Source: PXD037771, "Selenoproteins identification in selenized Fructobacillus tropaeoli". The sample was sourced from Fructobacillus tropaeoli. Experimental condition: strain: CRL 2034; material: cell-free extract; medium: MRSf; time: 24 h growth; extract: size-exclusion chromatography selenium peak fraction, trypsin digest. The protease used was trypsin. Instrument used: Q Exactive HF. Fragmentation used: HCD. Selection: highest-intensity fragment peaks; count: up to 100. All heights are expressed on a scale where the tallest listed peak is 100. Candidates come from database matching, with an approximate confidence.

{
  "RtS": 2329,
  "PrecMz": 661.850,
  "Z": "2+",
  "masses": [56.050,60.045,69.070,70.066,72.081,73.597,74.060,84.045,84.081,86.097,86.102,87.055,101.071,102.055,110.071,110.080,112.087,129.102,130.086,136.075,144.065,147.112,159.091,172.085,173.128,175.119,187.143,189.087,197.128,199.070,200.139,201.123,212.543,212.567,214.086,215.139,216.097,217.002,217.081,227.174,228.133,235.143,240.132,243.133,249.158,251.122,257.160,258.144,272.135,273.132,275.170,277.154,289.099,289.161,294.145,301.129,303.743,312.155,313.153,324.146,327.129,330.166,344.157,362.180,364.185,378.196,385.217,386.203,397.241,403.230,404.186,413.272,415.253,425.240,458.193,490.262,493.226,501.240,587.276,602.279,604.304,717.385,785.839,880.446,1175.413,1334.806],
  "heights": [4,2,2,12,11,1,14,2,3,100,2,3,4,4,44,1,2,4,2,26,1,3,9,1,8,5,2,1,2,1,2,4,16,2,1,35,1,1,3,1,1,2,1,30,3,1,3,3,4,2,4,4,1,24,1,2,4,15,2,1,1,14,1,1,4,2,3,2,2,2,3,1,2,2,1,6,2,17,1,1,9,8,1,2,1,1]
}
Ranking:
#1 IESLYLNSQQK - almost certain
PTMs: none; Calculated monoisotopic mass: 1321.6878 Da; Bonds covered: 9 of 10; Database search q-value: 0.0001; Taxon: Fructobacillus tropaeoli; Measured neutral mass: 1321.685 Da
Assigned peaks: 60.045 is immonium S | 84.045 is immonium E-H2O | 84.081 is immonium K-NH3 | 86.097 is immonium L/I | 87.055 is immonium N | 101.071 is immonium Q | 102.055 is immonium E | 129.102 is y1-H2O | 130.086 is y1-NH3 | 136.075 is immonium Y | 147.112 is y1 | 173.128 is int SL-CO | 189.087 is int ES-CO | 199.070 is int ES-H2O | 200.139 is int LN-CO | 201.123 is int SL | 215.139 is a2 | 216.097 is int SQ | 217.081 is int ES | 228.133 is int LN | 243.133 is b2 | 249.158 is int LY-CO | 257.160 is y2-H2O | 258.144 is y2-NH3 | 275.170 is y2 | 277.154 is int LY | 294.145 is y5-NH3²⁺ | 312.155 is b3-H2O | 330.166 is b3 | 344.157 is int SQQ | 364.185 is int SLY | 385.217 is y3-H2O | 386.203 is y3-NH3 | 403.230 is y3 | 425.240 is b4-H2O | 490.262 is y4 | 493.226 is int ESLY | 587.276 is y5-NH3 | 604.304 is y5 | 717.385 is y6 | 880.446 is y7